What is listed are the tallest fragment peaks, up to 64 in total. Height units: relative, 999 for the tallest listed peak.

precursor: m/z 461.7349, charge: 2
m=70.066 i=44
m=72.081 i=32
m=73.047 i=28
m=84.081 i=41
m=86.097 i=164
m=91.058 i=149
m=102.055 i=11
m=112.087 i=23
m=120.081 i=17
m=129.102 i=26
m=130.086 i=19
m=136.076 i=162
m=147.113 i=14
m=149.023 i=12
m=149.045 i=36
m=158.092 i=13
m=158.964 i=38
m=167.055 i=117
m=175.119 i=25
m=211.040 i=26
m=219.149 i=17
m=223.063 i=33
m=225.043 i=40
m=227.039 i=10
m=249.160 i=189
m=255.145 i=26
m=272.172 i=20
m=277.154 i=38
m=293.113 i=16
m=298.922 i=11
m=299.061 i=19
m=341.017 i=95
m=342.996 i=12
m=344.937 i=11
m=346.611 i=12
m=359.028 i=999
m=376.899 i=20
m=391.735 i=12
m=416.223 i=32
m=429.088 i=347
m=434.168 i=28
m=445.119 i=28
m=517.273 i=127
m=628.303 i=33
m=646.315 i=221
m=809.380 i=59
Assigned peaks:
ion	m/z
y1 +R	175.119
y2 +P	272.172
y4 +GS	416.223
y5 +T	517.273
y6 +E	646.315
y7 +Y	809.380
b2 +LY	277.154
y1-NH3	158.092
y2-NH3	255.145
y6-H2O	628.303
a2	249.160
immonium P	70.066
immonium L/I	86.097
immonium E	102.055
immonium R-NH3	112.087
immonium Y	136.076
Best match: LYETGSPR
Match probability: 99%
Next best: none
Modifications: none
Elemental formula: C40H63N11O14
Monoisotopic mass: 921.4556 Da
Explained intensity: 34%
Protein's organism: Nitrososphaera viennensis
Neutral mass: 921.455 Da
Stretches of unproven order: G5-S6

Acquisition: Biological source: Nitrososphaera viennensis EN76. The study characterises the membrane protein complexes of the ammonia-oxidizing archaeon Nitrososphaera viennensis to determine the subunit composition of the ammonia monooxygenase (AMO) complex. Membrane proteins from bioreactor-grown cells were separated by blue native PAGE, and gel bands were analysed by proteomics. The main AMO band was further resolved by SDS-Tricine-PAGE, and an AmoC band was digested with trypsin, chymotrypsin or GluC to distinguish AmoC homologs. Conditions of this sample: strain: EN76; material: membrane fraction; medium: freshwater medium with ammonium chloride and pyruvate; setting: continuous bioreactor culture; extract: n-dodecyl-beta-D-maltoside solubilised membrane proteins, gel bands. The proteins were cleaved with trypsin. The data come from Q Exactive HF. Fragment m/z values are singly charged equivalents where a charge could be assigned, and as recorded otherwise.